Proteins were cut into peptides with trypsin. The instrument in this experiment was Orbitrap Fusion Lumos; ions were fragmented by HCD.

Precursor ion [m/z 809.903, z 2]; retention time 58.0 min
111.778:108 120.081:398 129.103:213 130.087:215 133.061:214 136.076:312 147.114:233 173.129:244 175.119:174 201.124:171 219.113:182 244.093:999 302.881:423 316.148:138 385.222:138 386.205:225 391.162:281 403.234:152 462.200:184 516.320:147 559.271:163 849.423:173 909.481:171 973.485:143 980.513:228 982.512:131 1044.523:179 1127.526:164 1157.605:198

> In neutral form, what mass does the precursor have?
1617.791 Da, obtained as 2 × (m/z − 1.00728).

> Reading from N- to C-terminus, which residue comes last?
Lysine, symbol K.

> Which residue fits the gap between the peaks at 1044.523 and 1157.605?
The spacing of 113.082 matches leucine or isoleucine (L/I), whose residue mass is 113.084.

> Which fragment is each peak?
147.114 [y1 +K]; 403.234 [y3 +QQ]; 516.320 [y4 +I]; 973.485 [y7 +M(ox)YF]; 1044.523 [y8 +A]; 1157.605 [y9 +L]; 244.093 [b2 +DQ]; 391.162 [b3 +F]; 462.200 [b4 +A]; 129.103 [y1-H2O]; 130.087 [y1-NH3]; 385.222 [y3-H2O]; 386.205 [y3-NH3]; 909.481 [y7-CH4SO]; 219.113 [int. FA]; 120.081 [immonium F]; 136.076 [immonium Y]

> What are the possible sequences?
DQFALAM(ox)YFIQQK
Match probability: 0.99

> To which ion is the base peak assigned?
m/z 244.093 is b2: the first 2 residues (DQ), charge 1+.

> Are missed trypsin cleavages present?
None present.